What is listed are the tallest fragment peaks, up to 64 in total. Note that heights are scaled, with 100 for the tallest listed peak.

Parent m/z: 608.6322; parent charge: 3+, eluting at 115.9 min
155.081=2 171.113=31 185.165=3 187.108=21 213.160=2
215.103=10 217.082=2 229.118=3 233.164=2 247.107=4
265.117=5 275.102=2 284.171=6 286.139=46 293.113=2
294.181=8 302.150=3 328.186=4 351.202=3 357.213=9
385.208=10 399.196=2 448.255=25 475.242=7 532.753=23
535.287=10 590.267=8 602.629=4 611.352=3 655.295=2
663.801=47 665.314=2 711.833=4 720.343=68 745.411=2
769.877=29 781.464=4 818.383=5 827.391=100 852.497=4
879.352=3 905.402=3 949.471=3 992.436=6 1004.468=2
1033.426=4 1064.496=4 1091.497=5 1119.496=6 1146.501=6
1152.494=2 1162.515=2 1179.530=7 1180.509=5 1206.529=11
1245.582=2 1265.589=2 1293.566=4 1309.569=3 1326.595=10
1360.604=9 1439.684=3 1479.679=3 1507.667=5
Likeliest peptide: GIDVIFDDREESPGFK 99%
PTMs: none | Molecular formula: C81H122N20O28 | Theoretical neutral mass: 1822.8737 Da | Precursor error: +0.6 ppm | Species: Aquifex aeolicus
Peak identities: 827.391 y_14++, 720.343 y_12++, 663.801 y_11++, 286.139 b_3, 171.113 b_2, 769.877 y_13++, 448.255 y_4, 532.753 y_9++, 187.108 DV-CO internal, 385.208 b_4, 215.103 DV internal, 1326.595 y_11, 535.287 y_5, 357.213 a_4, 590.267 y_10++, 294.181 y_2, 1179.530 y_10, 475.242 y_8++, 818.383 y_14-H2O++, 328.186 IDV internal, 1064.496 y_9, 602.629 precursor-H2O+++, 711.833 y_12-NH3++, 1439.684 y_12, 949.471 y_8, 185.165 VI-CO internal, 229.118 ID internal, 1309.569 y_11-NH3, 351.202 y_3, 302.150 PGF internal, 155.081 PG internal, 217.082 ES internal, 213.160 VI internal

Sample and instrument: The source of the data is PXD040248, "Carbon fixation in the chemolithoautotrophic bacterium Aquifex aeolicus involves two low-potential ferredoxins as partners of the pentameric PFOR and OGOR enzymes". Species of origin: Aquifex aeolicus. Digestion was done with trypsin. For these measurements the instrument was Q Exactive and fragmentation was done by HCD.